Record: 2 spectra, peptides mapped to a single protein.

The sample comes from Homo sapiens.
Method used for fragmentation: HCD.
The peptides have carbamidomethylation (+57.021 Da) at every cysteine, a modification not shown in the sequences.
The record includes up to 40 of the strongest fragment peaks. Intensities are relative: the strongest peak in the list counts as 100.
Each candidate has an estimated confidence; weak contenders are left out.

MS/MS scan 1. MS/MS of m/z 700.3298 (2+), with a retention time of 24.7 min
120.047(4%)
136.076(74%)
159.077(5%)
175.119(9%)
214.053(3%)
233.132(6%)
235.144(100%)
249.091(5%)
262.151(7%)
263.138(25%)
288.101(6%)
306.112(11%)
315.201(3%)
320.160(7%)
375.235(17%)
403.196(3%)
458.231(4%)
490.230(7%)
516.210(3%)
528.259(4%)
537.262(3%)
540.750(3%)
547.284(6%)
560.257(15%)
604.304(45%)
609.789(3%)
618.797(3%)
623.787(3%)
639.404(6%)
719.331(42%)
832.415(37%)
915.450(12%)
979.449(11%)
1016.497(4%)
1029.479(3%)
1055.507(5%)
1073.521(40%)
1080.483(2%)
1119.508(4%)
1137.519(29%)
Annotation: 175.119: y1 +R | 262.151: y2 +S | 375.235: y3 +L | 547.284: y5 +GD | 604.304: y6 +G | 719.331: y7 +D | 832.415: y8 +L | 979.449: y9 +M[+15.9949] | 490.230: y9++ | 540.750: y10++ +T | 1137.519: y11 +G | 618.797: y12++ +V | 263.138: b2 +YV | 320.160: b3 +G | 915.450: y9-CH4SO | 458.231: y9-CH4SO++ | 1016.497: y10-CH4SO | 1073.521: y11-CH4SO | 1119.508: y11-H2O | 560.257: y11-H2O++ | 609.789: y12-H2O++ | 403.196: b4-H2O | 235.144: a2 | 159.077: int GT | 249.091: int TM[+15.9949] | 288.101: int GTM[+15.9949]-H2O | 306.112: int GTM[+15.9949] | 136.076: immonium Y
Best match: YVGTM[+15.9949]LDGGDLSR
Reliability: confident

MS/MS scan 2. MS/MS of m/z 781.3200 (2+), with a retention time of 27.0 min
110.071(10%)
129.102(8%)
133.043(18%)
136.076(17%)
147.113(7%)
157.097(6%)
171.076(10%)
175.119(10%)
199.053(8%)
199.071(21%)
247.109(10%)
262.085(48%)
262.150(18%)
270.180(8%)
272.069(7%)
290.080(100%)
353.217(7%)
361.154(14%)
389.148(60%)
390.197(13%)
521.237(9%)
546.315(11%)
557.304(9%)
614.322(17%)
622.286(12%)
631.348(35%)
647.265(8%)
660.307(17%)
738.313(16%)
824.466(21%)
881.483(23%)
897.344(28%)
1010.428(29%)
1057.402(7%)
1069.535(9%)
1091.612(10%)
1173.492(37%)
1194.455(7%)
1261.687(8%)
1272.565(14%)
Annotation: 147.113: y1 +K | 390.197: y3 +NE | 521.237: y4 +M | 622.286: y5 +T | 897.344: y7 +CD | 1010.428: y8 +L | 1173.492: y9 +Y | 1272.565: y10 +V | 290.080: b2 +CE | 389.148: b3 +V | 129.102: y1-H2O | 272.069: b2-H2O | 133.043: a1 | 262.085: a2 | 361.154: a3 | 136.076: immonium Y
Best match: CEVYLCDTMNEK
Reliability: confident

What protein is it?
Uromodulin (UMOD, P07911).

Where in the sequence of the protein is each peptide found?
YVGTMLDGGDLSR (486-498), CEVYLCDTMNEK (566-577).

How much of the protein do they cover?
Covered residues: 25/640 (4%).